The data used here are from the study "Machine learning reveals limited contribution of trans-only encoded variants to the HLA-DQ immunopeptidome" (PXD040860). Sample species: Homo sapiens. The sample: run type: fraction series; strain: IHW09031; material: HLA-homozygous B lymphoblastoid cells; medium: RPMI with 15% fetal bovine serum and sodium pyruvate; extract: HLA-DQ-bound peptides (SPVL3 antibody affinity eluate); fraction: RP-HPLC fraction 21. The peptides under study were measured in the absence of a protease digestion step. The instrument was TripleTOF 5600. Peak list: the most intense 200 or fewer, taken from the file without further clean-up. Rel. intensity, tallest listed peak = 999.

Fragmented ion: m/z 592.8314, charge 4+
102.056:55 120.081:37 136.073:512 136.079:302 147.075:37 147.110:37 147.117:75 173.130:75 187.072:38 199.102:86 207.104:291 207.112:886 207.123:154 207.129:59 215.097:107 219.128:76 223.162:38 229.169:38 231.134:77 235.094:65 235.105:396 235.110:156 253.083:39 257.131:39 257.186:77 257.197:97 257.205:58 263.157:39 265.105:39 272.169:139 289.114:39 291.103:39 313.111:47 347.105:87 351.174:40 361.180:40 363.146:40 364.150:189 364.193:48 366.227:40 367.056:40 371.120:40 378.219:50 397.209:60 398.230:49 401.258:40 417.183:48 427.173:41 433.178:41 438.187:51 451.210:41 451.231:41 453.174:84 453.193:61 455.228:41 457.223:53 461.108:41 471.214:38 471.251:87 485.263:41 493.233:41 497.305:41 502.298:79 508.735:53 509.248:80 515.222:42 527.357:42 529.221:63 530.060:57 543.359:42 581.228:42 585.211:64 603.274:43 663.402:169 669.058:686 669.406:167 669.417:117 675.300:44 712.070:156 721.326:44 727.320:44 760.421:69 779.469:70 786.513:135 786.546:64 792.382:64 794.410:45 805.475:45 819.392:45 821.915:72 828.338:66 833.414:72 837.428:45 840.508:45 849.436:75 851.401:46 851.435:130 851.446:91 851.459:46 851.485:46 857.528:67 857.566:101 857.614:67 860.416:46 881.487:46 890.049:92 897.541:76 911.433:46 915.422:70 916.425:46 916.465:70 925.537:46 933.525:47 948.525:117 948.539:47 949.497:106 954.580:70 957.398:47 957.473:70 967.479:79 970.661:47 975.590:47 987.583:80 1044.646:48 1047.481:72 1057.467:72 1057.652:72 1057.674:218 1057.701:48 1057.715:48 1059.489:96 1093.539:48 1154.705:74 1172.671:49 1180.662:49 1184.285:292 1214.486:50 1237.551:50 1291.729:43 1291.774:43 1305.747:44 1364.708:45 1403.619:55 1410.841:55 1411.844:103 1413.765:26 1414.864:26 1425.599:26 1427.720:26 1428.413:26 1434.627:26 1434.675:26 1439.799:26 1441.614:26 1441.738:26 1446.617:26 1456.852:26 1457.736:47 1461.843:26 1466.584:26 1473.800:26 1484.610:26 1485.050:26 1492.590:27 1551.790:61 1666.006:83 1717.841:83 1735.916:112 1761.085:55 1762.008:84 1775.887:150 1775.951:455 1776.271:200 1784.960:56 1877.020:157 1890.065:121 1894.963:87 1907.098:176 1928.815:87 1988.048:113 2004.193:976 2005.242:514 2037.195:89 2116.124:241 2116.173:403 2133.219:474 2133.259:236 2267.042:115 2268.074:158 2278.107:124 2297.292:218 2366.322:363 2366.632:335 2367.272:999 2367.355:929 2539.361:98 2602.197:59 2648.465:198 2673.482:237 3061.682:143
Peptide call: AYEPEISRLHDSLAIERKIK 99%
Modifications: none
Monoisotopic mass: 2367.2910 Da
Precursor mass error: +2.3 ppm
Explained intensity: 23%
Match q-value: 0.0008
Organism: Homo sapiens
Precursor neutral mass: 2367.296 Da
Fragment ions:
immonium E 102.056
immonium Y 136.073
y1 147.117
a2 207.112
b2 235.110
b3 364.150
y4-NH3 527.357
y17+++ 669.058
y18+++ 712.070
y6 786.513
y7-NH3 840.508
y7 857.566
y15++ 890.049
y16++ 954.580
y8 970.661
y9 1057.674
y10-H2O 1154.705
y10 1172.671
y11-H2O 1291.774
y14 1666.006
y15-H2O 1761.085
y15-NH3 1762.008
y16-H2O 1890.065
y17 2005.242
y18-H2O 2116.173
y19 2297.292